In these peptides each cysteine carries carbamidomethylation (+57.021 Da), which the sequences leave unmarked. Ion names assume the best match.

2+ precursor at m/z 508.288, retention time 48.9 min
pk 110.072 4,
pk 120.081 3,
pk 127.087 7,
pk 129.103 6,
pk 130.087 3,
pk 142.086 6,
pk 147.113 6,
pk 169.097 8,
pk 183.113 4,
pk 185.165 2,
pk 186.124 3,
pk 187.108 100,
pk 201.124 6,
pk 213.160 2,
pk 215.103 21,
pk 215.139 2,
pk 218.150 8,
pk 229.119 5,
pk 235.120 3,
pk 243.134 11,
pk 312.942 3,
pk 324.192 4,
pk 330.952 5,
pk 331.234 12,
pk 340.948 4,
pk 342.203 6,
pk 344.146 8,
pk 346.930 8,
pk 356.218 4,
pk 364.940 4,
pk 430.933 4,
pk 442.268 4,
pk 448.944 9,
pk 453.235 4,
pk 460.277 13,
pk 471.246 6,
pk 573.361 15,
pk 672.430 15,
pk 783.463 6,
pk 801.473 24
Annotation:
  147.11 y1
  218.15 y2
  331.23 y3
  460.28 y4
  573.36 y5
  672.43 y6
  801.47 y7
  215.10 b2
  344.15 b3
  129.10 y1-H2O
  130.09 y1-NH3
  201.12 y2-NH3
  442.27 y4-H2O
  783.46 y7-H2O
  187.11 a2
  185.17 internal VI-CO
  213.16 internal VI
  215.14 internal IE-CO
  229.12 internal VE
  243.13 internal IE
  324.19 internal EVI-H2O
  342.20 internal EVI
  356.22 internal IEL
  471.25 internal EVIE
Likeliest peptide: N[+0.9840]VEVIELAK
P(correct): 99%
Runners-up: n/a
Modifications: deamidation on N1
Bond coverage: 7 of 8
Species: Homo sapiens
Precursor neutral mass: 1014.561 Da

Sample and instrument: Organism of origin: Homo sapiens. Proteins were digested with trypsin. Fragmentation technique: HCD.